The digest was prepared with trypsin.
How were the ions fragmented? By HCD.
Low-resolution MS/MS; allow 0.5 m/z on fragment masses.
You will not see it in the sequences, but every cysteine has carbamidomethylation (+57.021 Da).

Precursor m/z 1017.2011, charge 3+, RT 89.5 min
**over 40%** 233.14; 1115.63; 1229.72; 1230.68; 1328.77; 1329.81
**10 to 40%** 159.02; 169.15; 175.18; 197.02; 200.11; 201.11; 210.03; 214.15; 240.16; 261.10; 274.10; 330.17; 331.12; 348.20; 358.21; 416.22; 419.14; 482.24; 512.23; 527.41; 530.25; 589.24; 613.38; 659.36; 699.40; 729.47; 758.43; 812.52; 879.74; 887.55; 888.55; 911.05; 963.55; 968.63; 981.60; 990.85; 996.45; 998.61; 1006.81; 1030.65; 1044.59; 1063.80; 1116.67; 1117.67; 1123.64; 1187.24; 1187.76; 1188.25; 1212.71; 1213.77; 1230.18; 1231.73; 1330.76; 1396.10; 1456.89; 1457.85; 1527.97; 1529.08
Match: M(+15.99)LSAEEKASVLSLFAKVNVEEVGGEALGR
Chance of being right: 99%
Calculated monoisotopic mass: 3048.5802 Da
Precursor error: +0.4 ppm
Explained intensity: 53%
Backbone bonds with an ion: 13 of 28
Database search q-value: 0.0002
Fragment matches: {"175.18": "y1", "233.14": "a2", "261.10": "b2", "348.20": "b3", "416.22": "y4", "419.14": "b4", "482.24": "b9++", "527.41": "y5-H2O", "530.25": "b5-H2O", "659.36": "y7 or b6-H2O", "758.43": "y8", "887.55": "y9", "888.55": "y9 isotope", "911.05": "b17++", "963.55": "b9", "998.61": "y10-H2O", "1115.63": "y11", "1116.67": "y11 isotope", "1187.24": "y23++ or b22-H2O++", "1229.72": "y12", "1328.77": "y13", "1329.81": "y13 isotope", "1456.89": "y14", "1457.85": "y14 isotope", "1527.97": "y15", "1529.08": "y15 isotope"}